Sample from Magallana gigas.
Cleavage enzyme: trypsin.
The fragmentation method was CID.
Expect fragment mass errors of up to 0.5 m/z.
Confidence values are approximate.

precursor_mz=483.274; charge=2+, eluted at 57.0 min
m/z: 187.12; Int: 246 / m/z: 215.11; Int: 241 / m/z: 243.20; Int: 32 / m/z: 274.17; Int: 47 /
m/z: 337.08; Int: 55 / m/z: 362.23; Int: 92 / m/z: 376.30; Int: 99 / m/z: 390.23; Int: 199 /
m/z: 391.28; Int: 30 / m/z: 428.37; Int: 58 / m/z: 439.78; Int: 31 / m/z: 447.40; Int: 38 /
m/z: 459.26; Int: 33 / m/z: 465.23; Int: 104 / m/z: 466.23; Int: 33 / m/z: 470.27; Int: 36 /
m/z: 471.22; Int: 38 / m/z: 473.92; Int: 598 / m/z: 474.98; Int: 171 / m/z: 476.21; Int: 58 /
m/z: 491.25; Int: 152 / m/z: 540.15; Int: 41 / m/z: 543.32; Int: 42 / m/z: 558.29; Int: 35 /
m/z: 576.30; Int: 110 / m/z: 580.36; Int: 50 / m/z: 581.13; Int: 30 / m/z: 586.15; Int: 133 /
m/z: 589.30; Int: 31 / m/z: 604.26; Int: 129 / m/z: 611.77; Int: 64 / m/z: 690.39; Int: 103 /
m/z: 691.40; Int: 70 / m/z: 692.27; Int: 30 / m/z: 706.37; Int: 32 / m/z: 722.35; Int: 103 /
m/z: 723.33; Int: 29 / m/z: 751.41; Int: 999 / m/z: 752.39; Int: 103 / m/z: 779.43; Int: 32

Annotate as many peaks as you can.
390.23,y4+
491.25,y5+
604.26,y6+
751.41,y7+
376.30,y7++
215.11,b2+
362.23,b3+
576.30,b5+
558.29,b5-H2O+
187.12,a2+
473.92,precursor-H2O++
391.28,y4+ iso1
752.39,y7+ iso1

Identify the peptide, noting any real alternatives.
TIFITGASR
Match probability: 0.99

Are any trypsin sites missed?
It has none.